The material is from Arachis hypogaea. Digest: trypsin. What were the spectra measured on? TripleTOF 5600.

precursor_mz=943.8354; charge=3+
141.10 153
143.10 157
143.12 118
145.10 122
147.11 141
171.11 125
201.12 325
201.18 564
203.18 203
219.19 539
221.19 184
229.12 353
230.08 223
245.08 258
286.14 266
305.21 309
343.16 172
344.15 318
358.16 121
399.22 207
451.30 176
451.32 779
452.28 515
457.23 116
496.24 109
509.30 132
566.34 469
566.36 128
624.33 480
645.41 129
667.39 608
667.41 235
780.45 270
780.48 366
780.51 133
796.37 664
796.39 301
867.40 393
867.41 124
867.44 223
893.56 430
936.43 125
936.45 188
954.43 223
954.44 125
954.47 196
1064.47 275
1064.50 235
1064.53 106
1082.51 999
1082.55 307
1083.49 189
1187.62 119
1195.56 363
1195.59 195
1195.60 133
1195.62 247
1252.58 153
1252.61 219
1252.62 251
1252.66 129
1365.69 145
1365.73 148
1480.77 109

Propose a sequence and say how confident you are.
[+304.2054]-FGDGDASQIGLDLDEVLLTDK[+304.2054]
How sure: firm

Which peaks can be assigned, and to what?
internal IG-CO 143.12, internal IG 171.11, internal LD-CO 201.12, internal LD 229.12, internal GDG 230.08, internal DE 245.08, internal GLD 286.14, internal LDE 358.16, internal IGLD 399.22, y1 451.32, b1 452.28, internal LDLD 457.23, b2 509.30, y2 566.34, b3 624.33, y3 667.39, y11-H2O++ 780.45, y4 780.48, b5 796.37, b6 867.41, y5 893.56, b7-H2O 936.43, b7 954.44, b8-H2O 1064.50, b8 1082.51, b9 1195.59, b10 1252.61, b11 1365.69